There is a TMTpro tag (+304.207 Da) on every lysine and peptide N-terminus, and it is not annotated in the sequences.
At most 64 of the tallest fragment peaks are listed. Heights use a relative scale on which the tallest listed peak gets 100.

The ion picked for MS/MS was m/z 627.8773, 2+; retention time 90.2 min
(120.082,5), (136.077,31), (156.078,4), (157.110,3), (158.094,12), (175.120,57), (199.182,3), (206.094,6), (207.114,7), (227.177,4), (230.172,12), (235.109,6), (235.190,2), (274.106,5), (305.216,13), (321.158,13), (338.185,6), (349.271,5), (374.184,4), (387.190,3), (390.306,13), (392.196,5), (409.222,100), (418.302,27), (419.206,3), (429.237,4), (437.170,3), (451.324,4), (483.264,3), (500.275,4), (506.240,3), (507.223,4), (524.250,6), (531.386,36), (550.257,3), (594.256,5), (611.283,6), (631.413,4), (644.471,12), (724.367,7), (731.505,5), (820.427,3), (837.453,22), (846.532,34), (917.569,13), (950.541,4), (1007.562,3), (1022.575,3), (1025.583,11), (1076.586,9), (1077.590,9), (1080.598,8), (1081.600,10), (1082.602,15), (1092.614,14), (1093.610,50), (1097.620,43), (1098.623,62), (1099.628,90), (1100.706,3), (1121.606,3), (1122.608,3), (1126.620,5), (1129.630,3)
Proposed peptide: ILISDAYR
Match confidence: secure
Alternative assignments: n/a
Chemical formula: C51[13C]7H96N12[15N]2O16 | Calculated monoisotopic mass: 1253.7304 Da | Precursor mass error: +7.7 ppm | Share of listed intensity explained: 54% | Bond coverage: 7 of 7 | From protein: Mitochondrial inner membrane m-AAA protease component AFG3L2 (Afg3l2, Q8JZQ2) | Location: 702-709 | Observed mass: 1253.740 Da
Peak identities: 136.077 (imm. Y); 157.110 (y1-H2O); 158.094 (y1-NH3); 175.120 (y1); 199.182 (LI-CO internal); 207.114 (AY-CO internal); 227.177 (LI internal); 235.109 (AY internal); 274.106 (SDA internal); 305.216 (tag ion); 321.158 (y2-NH3); 338.185 (y2); 387.190 (ISDA internal); 390.306 (a1); 392.196 (y3-NH3); 409.222 (y3); 418.302 (b1); 429.237 (LISD internal); 437.170 (SDAY internal); 506.240 (y4-H2O); 507.223 (y4-NH3); 524.250 (y4); 531.386 (b2); 594.256 (y5-NH3); 611.283 (y5); 644.471 (b3); 724.367 (y6); 731.505 (b4); 820.427 (y7-NH3); 837.453 (y7); 846.532 (b5); 917.569 (b6)

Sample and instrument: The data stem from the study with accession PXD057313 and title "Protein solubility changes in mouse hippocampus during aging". Sample from Mus musculus. The sample: run type: fraction series; material: hippocampus; fraction: 8. Proteins were proteolysed with trypsin. Acquisition: HCD on Orbitrap Exploris 480.